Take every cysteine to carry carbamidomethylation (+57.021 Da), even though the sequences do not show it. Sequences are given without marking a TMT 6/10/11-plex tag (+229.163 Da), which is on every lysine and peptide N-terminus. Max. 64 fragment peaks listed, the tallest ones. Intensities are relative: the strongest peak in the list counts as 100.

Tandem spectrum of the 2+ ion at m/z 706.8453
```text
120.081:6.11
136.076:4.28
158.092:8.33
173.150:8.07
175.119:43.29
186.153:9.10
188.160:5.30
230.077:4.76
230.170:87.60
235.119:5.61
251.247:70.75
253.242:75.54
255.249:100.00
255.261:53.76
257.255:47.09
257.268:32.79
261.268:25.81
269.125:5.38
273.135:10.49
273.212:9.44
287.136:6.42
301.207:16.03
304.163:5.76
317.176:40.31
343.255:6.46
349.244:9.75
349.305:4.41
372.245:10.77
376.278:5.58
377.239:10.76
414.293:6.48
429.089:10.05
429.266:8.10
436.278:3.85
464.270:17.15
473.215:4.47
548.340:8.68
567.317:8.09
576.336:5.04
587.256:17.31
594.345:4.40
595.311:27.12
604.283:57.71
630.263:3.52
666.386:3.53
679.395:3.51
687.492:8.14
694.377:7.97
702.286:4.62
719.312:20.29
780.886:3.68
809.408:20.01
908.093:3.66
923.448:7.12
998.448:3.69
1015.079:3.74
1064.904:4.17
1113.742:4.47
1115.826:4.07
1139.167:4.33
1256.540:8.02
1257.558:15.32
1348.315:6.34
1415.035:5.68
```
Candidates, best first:
1) FSMVN[Deamidated]NWER, probability 0.99
PTMs: deamidation on N5
Calculated mass: 1411.6757 Da
Mass error: +0.2 ppm
Intensity explained: 36%
Backbone bonds with an ion: 8 of 8
From protein: UDP-glucuronosyltransferase (A0A3Q2E862)
Location: 137-145
Stretches of unproven order: none
Peaks accounted for: [(120.081, "Imm-F"), (158.092, "y1-NH3+"), (175.119, "y1+"), (230.170, "whole tag"), (287.136, "y2-NH3+"), (304.163, "y2+"), (349.244, "a1+"), (377.239, "b1+"), (436.278, "a2+"), (464.270, "b2+"), (473.215, "y3-NH3+"), (567.317, "a3+"), (587.256, "y4-NH3+"), (595.311, "b3+"), (604.283, "y4+"), (666.386, "a4+"), (694.377, "b4+"), (702.286, "y5-NH3+"), (719.312, "y5+"), (809.408, "b5+"), (923.448, "b6+")]

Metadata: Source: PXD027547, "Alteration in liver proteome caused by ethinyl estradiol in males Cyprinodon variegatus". The analysed material came from Cyprinodon variegatus. Sample details: run type: fraction series; material: liver; sex: male; TMT mix: 5 ethinyl estradiol 100 ng/L pools and 5 solvent control (DMSO) pools; time: 7 days exposure. Cleaved with trypsin. Acquired on LTQ Orbitrap Elite.